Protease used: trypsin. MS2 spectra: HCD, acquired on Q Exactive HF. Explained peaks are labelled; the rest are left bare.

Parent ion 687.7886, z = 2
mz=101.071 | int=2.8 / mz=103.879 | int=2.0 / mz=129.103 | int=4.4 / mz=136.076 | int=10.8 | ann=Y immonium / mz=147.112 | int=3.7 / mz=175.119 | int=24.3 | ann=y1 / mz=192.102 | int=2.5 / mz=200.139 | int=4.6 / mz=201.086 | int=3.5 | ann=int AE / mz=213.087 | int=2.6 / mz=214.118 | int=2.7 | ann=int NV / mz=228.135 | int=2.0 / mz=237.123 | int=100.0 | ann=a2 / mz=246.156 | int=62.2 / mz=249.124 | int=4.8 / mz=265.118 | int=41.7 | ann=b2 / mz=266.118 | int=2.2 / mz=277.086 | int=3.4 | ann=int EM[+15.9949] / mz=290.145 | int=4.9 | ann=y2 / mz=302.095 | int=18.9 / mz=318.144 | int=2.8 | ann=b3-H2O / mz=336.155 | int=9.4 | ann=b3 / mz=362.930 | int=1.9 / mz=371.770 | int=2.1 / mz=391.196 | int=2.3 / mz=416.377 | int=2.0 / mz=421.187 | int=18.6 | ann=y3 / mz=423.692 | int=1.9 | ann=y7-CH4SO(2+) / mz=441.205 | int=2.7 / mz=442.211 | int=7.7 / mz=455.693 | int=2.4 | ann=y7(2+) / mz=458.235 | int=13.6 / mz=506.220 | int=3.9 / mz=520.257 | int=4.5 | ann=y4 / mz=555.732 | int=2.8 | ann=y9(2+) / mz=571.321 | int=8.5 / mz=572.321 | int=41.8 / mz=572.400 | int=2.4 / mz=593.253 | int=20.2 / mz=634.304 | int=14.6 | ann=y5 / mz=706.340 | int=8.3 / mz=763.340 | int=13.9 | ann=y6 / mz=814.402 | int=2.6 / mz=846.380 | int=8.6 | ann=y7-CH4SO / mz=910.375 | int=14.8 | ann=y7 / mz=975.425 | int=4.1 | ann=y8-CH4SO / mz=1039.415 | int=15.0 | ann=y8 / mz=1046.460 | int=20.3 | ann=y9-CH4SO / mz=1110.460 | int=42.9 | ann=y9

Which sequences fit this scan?
TYAEM[+15.9949]ENVMDR (secure, 99%)

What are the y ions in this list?
y1, y2, y3, y4, y5, y6, y7, y8 and y9.

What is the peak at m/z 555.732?
Assignment for m/z 555.732: y9(2+), i.e. the last 9 residues (AEMENVMDR), charge 2+.

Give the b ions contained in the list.
b2 and b3.

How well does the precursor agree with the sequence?
We calculate m/z 687.7869, so the error is +2.5 ppm.